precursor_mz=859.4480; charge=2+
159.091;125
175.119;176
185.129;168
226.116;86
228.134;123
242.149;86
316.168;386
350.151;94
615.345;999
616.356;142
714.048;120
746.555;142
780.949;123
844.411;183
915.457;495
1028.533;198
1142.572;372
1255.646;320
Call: LAMFLNLANDPTIER (99%)
Modifications: none; Molecular formula: C76H124N20O23S; Theoretical neutral mass: 1716.8869 Da; Bonds covered: 9 of 14; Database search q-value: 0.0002; Measured neutral mass: 1716.881 Da; Order not shown by the fragments: L1-A2, N9-D10, P11-E14
Fragment assignments: y5 (615.345); y8 (915.457); b3 (316.168); y10 (1142.572); y11 (1255.646); y9 (1028.533); y7 (844.411); y1 (175.119); b2 (185.129); int(LN) (228.134); int(AMF) (350.151)

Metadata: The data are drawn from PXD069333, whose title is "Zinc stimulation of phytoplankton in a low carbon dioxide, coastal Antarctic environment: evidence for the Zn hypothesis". Shipboard incubation experiments with natural coastal Antarctic phytoplankton communities tested whether zinc, iron and vitamin B12 limit growth. Seawater was amended with iron, zinc, B12, combinations, or the iron chelator desferrioxamine B, and the biomass was analysed by metaproteomics to detect zinc and iron stress proteins. Experimental condition: organism: marine phytoplankton community (marine metagenome); material: seawater particulate biomass on GFF filter; setting: coastal Antarctic surface ocean, shipboard incubation. For digestion, trypsin was used. Note that the instrument was Orbitrap Fusion.